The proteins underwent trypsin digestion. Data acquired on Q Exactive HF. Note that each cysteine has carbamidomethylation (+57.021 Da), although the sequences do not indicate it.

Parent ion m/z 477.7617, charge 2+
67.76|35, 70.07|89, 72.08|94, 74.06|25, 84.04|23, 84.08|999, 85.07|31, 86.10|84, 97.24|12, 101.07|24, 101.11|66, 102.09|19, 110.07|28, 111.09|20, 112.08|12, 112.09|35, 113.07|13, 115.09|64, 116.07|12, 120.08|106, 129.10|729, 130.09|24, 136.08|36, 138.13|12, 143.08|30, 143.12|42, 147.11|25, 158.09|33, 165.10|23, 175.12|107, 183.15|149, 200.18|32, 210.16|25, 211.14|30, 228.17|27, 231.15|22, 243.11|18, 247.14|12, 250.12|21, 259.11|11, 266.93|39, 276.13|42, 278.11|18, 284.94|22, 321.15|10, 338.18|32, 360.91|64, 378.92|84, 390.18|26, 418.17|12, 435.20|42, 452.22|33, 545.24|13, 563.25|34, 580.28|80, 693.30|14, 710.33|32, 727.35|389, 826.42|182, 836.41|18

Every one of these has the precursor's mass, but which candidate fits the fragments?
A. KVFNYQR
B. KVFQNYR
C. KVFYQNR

Best fit: B
b and y ions matched in the spectrum: 5 for A, 7 for B and 5 for C.

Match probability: 99%
Assigned peaks: immonium V = 72.08; immonium Q-NH3 = 84.04; immonium K-NH3 = 84.08; immonium Q = 101.07; a1 = 101.11; immonium R-NH3 = 112.09; immonium F = 120.08; immonium Y = 136.08; y1-NH3 = 158.09; y1 = 175.12; a2 = 200.18; b2-H2O = 210.16; b2-NH3 = 211.14; b2 = 228.17; y2-NH3 = 321.15; y2 = 338.18; FQN internal = 390.18; y3-NH3 = 435.20; y3 = 452.22; y4-NH3 = 563.25; y4 = 580.28; y5-NH3 = 710.33; y5 = 727.35; y6 = 826.42